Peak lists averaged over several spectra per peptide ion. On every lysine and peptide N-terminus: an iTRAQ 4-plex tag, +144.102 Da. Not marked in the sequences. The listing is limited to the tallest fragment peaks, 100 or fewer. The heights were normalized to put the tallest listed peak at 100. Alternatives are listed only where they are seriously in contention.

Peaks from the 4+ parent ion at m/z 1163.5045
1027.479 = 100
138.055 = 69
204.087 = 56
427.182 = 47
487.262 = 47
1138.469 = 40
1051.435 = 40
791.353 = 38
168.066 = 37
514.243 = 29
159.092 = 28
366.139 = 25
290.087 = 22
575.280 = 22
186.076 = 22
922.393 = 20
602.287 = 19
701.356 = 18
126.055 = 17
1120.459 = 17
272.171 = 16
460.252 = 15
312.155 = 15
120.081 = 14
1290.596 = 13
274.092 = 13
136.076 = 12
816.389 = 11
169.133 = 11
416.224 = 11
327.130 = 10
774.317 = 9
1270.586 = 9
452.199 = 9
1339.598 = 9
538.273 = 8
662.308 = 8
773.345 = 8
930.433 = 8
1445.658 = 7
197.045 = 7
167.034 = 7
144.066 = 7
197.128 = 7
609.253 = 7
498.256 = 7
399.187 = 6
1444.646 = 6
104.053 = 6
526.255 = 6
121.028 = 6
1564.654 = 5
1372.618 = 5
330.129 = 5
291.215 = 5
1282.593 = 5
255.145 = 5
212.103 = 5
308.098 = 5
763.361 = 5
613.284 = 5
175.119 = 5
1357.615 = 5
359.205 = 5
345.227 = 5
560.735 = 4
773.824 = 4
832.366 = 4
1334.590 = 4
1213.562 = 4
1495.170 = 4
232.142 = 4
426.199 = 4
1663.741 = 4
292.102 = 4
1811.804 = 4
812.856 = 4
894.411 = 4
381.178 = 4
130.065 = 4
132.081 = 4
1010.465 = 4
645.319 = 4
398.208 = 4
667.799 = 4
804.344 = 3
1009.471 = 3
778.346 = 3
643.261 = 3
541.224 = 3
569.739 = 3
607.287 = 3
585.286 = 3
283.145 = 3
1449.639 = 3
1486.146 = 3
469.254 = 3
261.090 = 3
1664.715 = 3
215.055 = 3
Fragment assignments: 175.119 (y1+), 272.171 (y2+), 359.205 (y3+), 416.224 (y4+), 487.262 (y5+), 602.287 (y6+), 701.356 (y7+), 816.389 (y8+), 930.433 (y9+), 1027.479 (y10+), 514.243 (y10++), 1213.562 (y11+), 607.287 (y11++), 1270.586 (y12+), 1357.615 (y13+), 1444.646 (y14+), 1339.598 (y27++), 232.142 (b1+), 345.227 (b2+), 460.252 (b3+), 575.280 (b4+), 662.308 (b5+), 791.353 (b6+), 922.393 (b7+), 1051.435 (b8+), 1138.469 (b9+), 1334.590 (b11+), 1449.639 (b12+), 1564.654 (b13+), 1663.741 (b14+), 255.145 (y2-NH3+), 398.208 (y4-H2O+), 469.254 (y5-H2O+), 1009.471 (y10-H2O+), 1010.465 (y10-NH3+), 778.346 (y15-NH3++), 1290.596 (y27-H3PO4++), 1445.658 (y29-H3PO4++), 1486.146 (y29-NH3++), 773.345 (b6-H2O+), 1120.459 (b9-H2O+), 763.361 (a6+), 894.411 (a7+), 169.133 (int(PV-CO)), 197.128 (int(PV)), 212.103 (int(PN)), 261.090 (int(EM)), 312.155 (int(PVD)), 327.130 (int(PND)), 330.129 (int(VDD)), 399.187 (int(SPVD)), 426.199 (int(PNDV)), 427.182 (int(PVDD)), 526.255 (int(PVDDV)), 541.224 (int(PNDVD)), 104.053 (imm. M), 120.081 (imm. F), 136.076 (imm. Y), 159.092 (imm. W)
Possible peptides:
1) SIDDSEMESPVDDVFYPGTGRS[+79.9663]PAAGSSQSSGWPNDVDAGSPR, 50%
2) SIDDSEMESPVDDVFYPGTGRSPAAGSS[+79.9663]QSSGWPNDVDAGSPR, 20%
3) SIDDSEMESPVDDVFYPGTGRSPAAGS[+79.9663]SQSSGWPNDVDAGSPR, 20%
4) SIDDSEMESPVDDVFYPGT[+79.9663]GRSPAAGSSQSSGWPNDVDAGSPR, 5%
The fragments leave the site open.

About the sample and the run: Species sampled: Mus musculus. Frag. method: HCD.